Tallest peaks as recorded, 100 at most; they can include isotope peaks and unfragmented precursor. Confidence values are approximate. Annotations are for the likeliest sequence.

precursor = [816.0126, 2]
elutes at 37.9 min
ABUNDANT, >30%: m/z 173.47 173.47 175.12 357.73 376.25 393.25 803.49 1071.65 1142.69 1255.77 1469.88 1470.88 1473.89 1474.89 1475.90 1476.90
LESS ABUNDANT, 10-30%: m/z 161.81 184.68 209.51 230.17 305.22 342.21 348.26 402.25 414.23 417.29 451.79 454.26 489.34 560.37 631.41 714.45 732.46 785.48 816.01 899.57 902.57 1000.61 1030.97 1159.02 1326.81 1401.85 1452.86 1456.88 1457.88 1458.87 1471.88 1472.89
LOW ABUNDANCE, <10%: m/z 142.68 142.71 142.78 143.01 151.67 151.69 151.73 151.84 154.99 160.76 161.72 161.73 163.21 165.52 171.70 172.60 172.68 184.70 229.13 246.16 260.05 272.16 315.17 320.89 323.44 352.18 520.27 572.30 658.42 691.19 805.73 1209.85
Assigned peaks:
m/z 175.12: y1
m/z 246.16: y2
m/z 658.42: y6
m/z 899.57: y9
m/z 1000.61: y10
m/z 1071.65: y11
m/z 1142.69: y12
m/z 1255.77: y13
m/z 376.25: b1
m/z 489.34: b2
m/z 560.37: b3
m/z 631.41: b4
m/z 732.46: b5
m/z 803.49: b6
m/z 902.57: b7
m/z 229.13: y2-NH3
m/z 342.21: y3-NH3
m/z 714.45: b5-H2O
m/z 785.48: b6-H2O
m/z 348.26: a1
m/z 816.01: p++
m/z 272.16: internal-TAV
m/z 315.17: internal-AATA
m/z 305.22: cleaved tag
Candidate: (+304.21)-AIAATAVASLVLAR
Reliability: 99%
Mods: an iTRAQ 8-plex tag on the N-terminus | Chemical formula: C66[13C]7H131N20[15N]O20 | Share of listed intensity explained: 32% | Bonds covered: 10 of 13 | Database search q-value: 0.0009 | Cleavage: one end was not made by the enzyme

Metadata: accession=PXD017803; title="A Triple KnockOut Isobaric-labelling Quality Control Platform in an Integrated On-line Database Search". The sample was prepared from Saccharomyces cerevisiae. For digestion, trypsin was used. Fragmentation type: HCD.